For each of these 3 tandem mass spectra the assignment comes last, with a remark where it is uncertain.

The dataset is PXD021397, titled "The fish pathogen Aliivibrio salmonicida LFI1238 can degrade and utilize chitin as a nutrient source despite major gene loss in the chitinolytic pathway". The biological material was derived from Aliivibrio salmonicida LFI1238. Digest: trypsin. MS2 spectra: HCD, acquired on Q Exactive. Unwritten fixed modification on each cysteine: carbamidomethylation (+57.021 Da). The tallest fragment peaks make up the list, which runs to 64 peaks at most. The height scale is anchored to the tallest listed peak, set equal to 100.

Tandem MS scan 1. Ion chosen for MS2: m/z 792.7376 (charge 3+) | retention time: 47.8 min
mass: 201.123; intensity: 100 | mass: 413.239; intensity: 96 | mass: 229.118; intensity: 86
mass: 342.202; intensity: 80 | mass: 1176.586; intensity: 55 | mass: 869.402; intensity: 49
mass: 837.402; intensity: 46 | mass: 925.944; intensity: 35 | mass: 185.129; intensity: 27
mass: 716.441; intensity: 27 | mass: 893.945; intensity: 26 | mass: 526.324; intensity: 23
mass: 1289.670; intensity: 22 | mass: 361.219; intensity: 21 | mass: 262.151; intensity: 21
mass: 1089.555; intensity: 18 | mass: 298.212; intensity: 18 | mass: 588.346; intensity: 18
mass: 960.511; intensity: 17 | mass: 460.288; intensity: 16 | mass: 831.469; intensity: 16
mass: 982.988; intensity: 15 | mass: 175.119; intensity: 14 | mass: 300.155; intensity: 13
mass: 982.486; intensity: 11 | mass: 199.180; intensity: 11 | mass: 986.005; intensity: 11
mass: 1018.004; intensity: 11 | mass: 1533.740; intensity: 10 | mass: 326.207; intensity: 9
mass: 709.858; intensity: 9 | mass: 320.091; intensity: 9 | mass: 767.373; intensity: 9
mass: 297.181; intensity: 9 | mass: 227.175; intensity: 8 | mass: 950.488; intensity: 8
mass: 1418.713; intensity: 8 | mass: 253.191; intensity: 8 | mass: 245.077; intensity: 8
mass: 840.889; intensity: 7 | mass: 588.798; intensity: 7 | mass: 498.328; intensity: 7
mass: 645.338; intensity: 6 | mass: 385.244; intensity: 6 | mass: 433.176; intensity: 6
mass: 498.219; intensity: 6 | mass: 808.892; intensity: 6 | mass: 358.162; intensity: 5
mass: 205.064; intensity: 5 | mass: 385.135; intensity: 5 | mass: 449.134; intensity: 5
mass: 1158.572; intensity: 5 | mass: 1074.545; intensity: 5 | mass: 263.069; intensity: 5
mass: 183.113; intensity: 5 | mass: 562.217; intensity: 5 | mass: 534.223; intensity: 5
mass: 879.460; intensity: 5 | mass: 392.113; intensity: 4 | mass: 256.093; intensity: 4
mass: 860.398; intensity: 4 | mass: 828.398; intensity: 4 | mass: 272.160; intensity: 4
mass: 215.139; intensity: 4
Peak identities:
175.12 y1
262.15 y2
361.22 y3
460.29 y4
588.35 y5
716.44 y6
831.47 y7
960.51 y8
1089.56 y9
1176.59 y10
588.80 y10++
1289.67 y11
645.34 y11++
1418.71 y12
709.86 y12++
1533.74 y13
767.37 y13++
840.89 y14++
869.40 y15++
925.94 y16++
982.49 y17++
1018.00 y18++
1074.55 y19++
229.12 b2
342.20 b3
413.24 b4
526.32 b5
1158.57 y10-H2O
808.89 y14-CH4SO++
837.40 y15-CH4SO++
860.40 y15-H2O++
893.95 y16-CH4SO++
950.49 y17-CH4SO++
986.01 y18-CH4SO++
201.12 a2
385.24 a4
498.33 a5
185.13 int(IA)
199.18 int(II-CO)
205.06 int(GM(ox))
227.18 int(II)
245.08 int(DE)
263.07 int(M(ox)D)
298.21 int(IIA)
320.09 int(GM(ox)D)
358.16 int(DEL)
392.11 int(M(ox)DE)
433.18 int(LGM(ox)D)
449.13 int(GM(ox)DE)
982.99 y17++ isotope
Candidates:
1. DIIAILGM(ox)DELSEEDKQVVSR | 0.99
Modifications: oxidation on M8
Calculated mass: 2375.1890 Da
Precursor mass error: +0.8 ppm
Explained intensity: 92%
Bond coverage: 19 of 20
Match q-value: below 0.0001
Stretches of unproven order: D1-I2

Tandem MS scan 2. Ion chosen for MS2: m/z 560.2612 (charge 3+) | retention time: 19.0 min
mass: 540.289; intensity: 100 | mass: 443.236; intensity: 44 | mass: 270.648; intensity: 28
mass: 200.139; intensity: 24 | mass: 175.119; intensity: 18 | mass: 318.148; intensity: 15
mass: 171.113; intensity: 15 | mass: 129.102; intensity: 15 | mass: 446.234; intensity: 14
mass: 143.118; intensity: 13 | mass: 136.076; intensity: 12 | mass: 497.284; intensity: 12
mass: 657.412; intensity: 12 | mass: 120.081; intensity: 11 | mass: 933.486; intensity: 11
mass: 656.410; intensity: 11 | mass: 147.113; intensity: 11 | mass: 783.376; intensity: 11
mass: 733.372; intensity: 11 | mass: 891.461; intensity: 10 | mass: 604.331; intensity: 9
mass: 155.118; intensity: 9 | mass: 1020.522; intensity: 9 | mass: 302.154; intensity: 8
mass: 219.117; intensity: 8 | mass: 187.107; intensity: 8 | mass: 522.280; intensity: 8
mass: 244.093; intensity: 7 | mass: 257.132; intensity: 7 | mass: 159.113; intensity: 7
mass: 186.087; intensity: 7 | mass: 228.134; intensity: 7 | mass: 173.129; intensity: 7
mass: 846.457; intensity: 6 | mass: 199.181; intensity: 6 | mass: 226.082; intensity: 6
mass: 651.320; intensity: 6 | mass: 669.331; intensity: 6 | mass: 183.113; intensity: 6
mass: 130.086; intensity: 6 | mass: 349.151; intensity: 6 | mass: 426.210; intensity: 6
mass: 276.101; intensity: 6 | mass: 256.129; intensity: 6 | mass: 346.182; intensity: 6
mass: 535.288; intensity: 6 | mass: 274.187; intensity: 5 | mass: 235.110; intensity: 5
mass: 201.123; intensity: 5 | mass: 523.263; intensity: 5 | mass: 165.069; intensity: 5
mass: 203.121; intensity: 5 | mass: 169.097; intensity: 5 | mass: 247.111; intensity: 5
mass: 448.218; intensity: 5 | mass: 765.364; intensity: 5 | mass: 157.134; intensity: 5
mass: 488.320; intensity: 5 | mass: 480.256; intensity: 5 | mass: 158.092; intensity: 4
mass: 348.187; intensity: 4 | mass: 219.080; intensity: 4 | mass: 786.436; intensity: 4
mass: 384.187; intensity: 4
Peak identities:
175.12 y1
346.18 y3
443.24 y4
540.29 y5
270.65 y5++
669.33 y6
783.38 y7
171.11 b2
318.15 b3
765.36 b7
158.09 y1-NH3
426.21 y4-NH3
523.26 y5-NH3
651.32 y6-H2O
143.12 a2
186.09 int(GQ)
219.08 int(AM(ox))
219.12 int(M(ox)V-CO)
226.08 int(NE-H2O)
244.09 int(NE)
247.11 int(M(ox)V)
349.15 int(YGQ)
448.22 int(VYGQ)
136.08 imm Y
Candidates:
1. VAM(ox)VYGQMNEPPGNR | 0.70
2. VAMVYGQM(ox)NEPPGNR | 0.30
Positional isomers that this scan does not fully resolve.

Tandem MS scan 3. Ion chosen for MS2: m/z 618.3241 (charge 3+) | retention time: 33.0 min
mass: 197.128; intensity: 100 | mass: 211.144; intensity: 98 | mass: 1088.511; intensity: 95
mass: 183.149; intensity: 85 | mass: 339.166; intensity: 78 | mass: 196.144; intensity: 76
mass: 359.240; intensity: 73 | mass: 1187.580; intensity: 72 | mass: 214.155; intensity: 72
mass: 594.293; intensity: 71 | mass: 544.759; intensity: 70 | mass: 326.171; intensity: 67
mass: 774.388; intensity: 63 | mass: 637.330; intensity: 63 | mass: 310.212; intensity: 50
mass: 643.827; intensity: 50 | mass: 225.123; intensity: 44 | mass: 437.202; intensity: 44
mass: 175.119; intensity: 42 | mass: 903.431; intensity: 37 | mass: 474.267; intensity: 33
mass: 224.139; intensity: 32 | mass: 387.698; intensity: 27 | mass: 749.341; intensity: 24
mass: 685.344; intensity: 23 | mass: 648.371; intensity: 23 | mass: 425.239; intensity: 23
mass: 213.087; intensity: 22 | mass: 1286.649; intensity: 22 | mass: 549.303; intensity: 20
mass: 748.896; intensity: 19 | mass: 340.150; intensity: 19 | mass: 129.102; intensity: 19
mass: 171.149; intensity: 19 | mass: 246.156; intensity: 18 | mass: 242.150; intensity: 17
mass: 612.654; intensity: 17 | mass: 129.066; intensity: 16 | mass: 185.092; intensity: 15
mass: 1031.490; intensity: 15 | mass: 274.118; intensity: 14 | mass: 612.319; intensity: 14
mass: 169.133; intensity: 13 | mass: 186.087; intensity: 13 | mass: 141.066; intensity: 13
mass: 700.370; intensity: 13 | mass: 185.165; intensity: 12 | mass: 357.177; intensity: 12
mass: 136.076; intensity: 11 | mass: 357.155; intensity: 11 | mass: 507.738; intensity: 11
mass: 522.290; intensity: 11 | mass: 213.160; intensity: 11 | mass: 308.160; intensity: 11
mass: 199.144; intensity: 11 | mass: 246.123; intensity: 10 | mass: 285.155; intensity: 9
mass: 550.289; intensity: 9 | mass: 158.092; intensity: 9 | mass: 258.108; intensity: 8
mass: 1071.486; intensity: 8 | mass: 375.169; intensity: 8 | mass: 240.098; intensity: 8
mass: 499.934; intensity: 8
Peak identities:
175.12 y1
246.16 y2
359.24 y3
474.27 y4
637.33 y5
774.39 y6
387.70 y6++
903.43 y7
1031.49 y8
1088.51 y9
544.76 y9++
1187.58 y10
594.29 y10++
1286.65 y11
643.83 y11++
700.37 y12++
748.90 y13++
242.15 b2
357.18 b3
158.09 y1-NH3
507.74 y8-NH3++
1071.49 y9-NH3
224.14 b2-H2O
225.12 b2-NH3
339.17 b3-H2O
340.15 b3-NH3
437.20 b4-NH3
549.30 b5-H2O
550.29 b5-NH3
648.37 b6-H2O
214.16 a2
612.32 prec-H2O+++
171.15 int(VV-CO)
183.15 int(PL-CO)
185.09 int(DP-CO)
185.17 int(LV-CO)
186.09 int(GQ)
199.14 int(VV)
211.14 int(PL)
213.09 int(DP)
213.16 int(LV)
240.10 int(QE-H2O)
258.11 int(QE)
285.16 int(VGQ)
310.21 int(PLV)
326.17 int(LDP)
425.24 int(DPLV)
136.08 imm Y
612.65 prec-H2O+++ isotope
Candidates:
1. QLDPLVVGQEHYDIAR | 0.99
Modifications: none
Calculated mass: 1851.9479 Da
Precursor mass error: +1.4 ppm
Explained intensity: 82%
Bond coverage: 14 of 15
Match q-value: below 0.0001
Stretches of unproven order: Q1-L2